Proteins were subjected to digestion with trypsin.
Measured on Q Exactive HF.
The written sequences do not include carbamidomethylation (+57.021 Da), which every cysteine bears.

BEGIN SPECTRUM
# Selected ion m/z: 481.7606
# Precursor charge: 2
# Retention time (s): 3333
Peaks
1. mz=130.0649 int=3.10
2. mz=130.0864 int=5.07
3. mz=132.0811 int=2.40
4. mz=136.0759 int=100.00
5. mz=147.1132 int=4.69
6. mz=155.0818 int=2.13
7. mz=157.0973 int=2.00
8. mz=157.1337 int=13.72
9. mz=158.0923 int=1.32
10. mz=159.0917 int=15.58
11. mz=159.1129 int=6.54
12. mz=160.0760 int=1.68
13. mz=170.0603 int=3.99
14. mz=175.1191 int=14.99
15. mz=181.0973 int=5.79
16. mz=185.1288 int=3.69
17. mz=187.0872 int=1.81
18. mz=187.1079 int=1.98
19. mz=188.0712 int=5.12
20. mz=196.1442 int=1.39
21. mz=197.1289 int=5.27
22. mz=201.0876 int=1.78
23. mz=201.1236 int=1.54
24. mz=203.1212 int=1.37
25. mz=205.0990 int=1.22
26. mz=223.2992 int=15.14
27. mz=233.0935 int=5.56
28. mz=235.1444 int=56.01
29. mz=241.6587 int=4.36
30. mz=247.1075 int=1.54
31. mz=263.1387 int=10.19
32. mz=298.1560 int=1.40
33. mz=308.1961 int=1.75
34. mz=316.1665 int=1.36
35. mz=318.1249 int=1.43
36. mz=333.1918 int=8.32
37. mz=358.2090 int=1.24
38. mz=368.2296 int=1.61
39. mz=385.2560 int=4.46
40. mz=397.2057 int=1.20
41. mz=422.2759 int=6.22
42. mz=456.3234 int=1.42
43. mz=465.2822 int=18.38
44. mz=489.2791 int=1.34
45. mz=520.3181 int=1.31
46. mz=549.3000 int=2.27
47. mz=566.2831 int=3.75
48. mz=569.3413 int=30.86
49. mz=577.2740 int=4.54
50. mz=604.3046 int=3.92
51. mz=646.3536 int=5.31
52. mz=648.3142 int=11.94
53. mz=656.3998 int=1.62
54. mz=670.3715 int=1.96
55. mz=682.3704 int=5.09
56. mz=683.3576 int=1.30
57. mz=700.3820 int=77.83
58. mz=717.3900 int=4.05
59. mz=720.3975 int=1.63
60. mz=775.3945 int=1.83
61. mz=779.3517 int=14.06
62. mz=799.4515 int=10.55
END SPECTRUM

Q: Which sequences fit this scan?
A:
1) YVMSPPIR | near certain, 99%

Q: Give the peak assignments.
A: 136.0759 -> immonium Y, 700.3820 -> y6, 235.1444 -> a2, 569.3413 -> y5, 465.2822 -> y4-17, 175.1191 -> y1, 799.4515 -> y7, 263.1387 -> b2, 682.3704 -> y6-18, 385.2560 -> y3, 241.6587 -> y4^2+, 308.1961 -> int. PPI, 368.2296 -> y3-17, 158.0923 -> y1-17, 683.3576 -> y6-17
Further peaks fit a co-eluting peptide: ALMAELCR (2+), giving 185.1288 -> b2, 316.1665 -> b3, 577.2740 -> y4, 648.3142 -> y5, 779.3517 -> y6